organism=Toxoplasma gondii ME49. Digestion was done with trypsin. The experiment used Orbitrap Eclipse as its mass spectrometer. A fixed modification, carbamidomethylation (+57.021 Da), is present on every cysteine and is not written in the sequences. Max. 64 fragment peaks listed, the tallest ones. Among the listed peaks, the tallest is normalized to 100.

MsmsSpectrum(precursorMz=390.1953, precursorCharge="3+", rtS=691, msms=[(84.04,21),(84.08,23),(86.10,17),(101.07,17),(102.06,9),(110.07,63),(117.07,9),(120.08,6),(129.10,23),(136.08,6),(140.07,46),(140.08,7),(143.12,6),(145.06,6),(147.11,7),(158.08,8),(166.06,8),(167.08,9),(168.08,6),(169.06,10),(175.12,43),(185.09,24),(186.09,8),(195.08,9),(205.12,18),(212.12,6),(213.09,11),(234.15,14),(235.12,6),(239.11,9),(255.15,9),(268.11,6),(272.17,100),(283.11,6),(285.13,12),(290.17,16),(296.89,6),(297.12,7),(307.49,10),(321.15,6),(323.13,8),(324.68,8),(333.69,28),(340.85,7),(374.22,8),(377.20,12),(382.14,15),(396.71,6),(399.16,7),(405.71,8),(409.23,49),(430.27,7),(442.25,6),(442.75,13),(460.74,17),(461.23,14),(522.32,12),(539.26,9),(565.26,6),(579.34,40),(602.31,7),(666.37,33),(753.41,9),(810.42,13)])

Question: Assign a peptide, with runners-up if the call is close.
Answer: ETQGSSGLHPR, secure, 99%

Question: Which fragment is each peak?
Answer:
y2 272.17
immonium H 110.07
y3 409.23
y1 175.12
y5 579.34
y6 666.37
y6^2 333.69
immonium E-18 84.04
y3^2 205.12
immonium L/I 86.10
immonium Q 101.07
y9-18^2 460.74
y5^2 290.17
y9-17^2 461.23
y8 810.42
y7^2 377.20
y4 522.32
b2-18 213.09
y7 753.41
int. GS-28 117.07
y2-17 255.15
a1 102.06
y8^2 405.71
y6-18^2 324.68
int. QG 186.09
y8-18^2 396.71
int. GS 145.06
int. HP 235.12